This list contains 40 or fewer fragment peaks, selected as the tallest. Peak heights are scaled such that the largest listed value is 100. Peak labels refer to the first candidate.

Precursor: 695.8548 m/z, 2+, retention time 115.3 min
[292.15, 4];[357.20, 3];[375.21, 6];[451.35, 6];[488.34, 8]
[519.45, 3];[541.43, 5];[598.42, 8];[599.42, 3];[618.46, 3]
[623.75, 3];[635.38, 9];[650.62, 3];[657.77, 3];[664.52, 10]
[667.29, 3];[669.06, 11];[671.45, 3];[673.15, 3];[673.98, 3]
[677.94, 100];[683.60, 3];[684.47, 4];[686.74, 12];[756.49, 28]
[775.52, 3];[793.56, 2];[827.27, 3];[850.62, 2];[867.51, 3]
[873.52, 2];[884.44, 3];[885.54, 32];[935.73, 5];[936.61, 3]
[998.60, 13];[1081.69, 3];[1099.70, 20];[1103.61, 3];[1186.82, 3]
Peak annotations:
y7 885.54
y6 756.49
y9 1099.70
y8 998.60
p-H2O++ 686.74
b5 635.38
b4-H2O 488.34
y4 598.42
b3-H2O 375.21
y3 451.35
b2 292.15
b7-H2O 775.52
y9-H2O 1081.69
y10 1186.82
y4 13C 599.42
b9 1103.61
y7-H2O 867.51
b7 793.56
Putative peptide: (cam)-FSTIEGTFYLR
Confidence: probable, 85%
Modifications: carbamidomethylation on the N-terminus
Formula: C65H95N15O19
Monoisotopic mass: 1389.6929 Da
Precursor error: +1.6 ppm
Matched intensity: 48%
Bonds covered: 8 of 10
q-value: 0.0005
Protein's organism: Bacillus subtilis

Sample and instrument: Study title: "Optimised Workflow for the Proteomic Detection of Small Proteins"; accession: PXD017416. The sample analysed here came from Bacillus subtilis subsp. subtilis str. 168. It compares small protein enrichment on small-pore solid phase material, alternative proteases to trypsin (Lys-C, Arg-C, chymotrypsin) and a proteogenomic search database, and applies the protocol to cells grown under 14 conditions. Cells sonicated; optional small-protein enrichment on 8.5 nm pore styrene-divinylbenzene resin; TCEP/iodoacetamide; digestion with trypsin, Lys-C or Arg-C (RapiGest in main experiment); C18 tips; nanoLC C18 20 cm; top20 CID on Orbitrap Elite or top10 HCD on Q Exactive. The digest was prepared with trypsin. Tandem mass spectra were obtained by CID. Low-resolution MS/MS; allow 0.5 m/z on fragment masses.